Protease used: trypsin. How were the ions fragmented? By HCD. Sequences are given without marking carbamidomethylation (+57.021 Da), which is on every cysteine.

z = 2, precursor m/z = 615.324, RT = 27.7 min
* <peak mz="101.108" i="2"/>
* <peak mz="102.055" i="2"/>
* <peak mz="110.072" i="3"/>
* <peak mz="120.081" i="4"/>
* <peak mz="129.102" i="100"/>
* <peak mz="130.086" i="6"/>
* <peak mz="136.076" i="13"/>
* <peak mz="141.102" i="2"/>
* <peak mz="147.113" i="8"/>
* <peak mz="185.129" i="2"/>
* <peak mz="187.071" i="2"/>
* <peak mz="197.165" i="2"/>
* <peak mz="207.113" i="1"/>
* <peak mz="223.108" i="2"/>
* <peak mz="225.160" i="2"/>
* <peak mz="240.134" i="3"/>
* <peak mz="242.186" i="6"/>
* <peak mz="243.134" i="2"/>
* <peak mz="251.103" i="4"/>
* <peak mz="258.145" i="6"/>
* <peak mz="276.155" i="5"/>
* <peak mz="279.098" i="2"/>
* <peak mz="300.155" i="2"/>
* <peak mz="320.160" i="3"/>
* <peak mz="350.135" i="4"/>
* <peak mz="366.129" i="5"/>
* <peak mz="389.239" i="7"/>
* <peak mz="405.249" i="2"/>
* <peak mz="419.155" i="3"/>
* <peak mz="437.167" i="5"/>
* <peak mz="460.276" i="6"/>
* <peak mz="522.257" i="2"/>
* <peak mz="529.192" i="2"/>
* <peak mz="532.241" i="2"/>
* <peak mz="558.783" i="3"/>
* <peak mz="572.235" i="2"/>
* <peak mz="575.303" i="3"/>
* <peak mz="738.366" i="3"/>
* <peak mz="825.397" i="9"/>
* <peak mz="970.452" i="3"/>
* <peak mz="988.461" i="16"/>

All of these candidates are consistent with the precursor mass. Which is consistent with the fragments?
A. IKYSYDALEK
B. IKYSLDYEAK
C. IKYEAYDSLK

A

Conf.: firm
Annotation: 129.102 y1-H2O+, 988.461 y8+, 136.076 Imm-Y, 825.397 y7+, 147.113 y1+, 389.239 y3+, 258.145 y2-H2O+, 130.086 y1-NH3+, 460.276 y4+, 242.186 b2+, 276.155 y2+, 366.129 internal SYD, 437.167 internal SYDA, 350.135 internal YDA, 738.366 y6+, 558.783 y9++, 970.452 y8-H2O+, 575.303 y5+, 405.249 b3+, 102.055 Imm-E, 101.108 Imm-K, 225.160 b2-NH3+, 300.155 internal DAL, 529.192 internal YSYD